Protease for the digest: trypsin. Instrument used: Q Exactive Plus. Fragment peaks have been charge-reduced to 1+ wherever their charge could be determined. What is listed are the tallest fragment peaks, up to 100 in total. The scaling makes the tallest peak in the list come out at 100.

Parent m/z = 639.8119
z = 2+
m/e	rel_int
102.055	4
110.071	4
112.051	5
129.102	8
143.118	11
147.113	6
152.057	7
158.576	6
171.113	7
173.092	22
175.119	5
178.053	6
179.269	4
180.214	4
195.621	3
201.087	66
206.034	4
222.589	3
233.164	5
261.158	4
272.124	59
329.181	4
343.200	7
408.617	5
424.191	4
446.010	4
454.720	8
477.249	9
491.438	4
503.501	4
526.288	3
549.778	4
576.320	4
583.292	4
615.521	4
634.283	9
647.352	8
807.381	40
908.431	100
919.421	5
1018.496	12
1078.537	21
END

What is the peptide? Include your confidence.
  AEAVTC[Carbamidomethyl]AVMQAK (confident)

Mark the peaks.
- 147.113: y1
- 477.249: y4
- 576.320: y5
- 647.352: y6
- 807.381: y7
- 908.431: y8
- 454.720: y8(2+)
- 1078.537: y10
- 201.087: b2
- 272.124: b3
- 129.102: y1-18
- 329.181: y3-17
- 173.092: a2
- 143.118: int(AV-28)
- 171.113: int(AV)
- 102.055: E immonium

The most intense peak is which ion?
The peak at m/z 908.431 belongs to y8, i.e. the last 8 residues (TCAVMQAK), charge 1+.

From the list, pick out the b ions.
b2 and b3.

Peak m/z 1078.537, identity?
That's y10 at m/z 1078.537, in other words the last 10 residues (AVTCAVMQAK), charge 1+.

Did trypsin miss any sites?
No.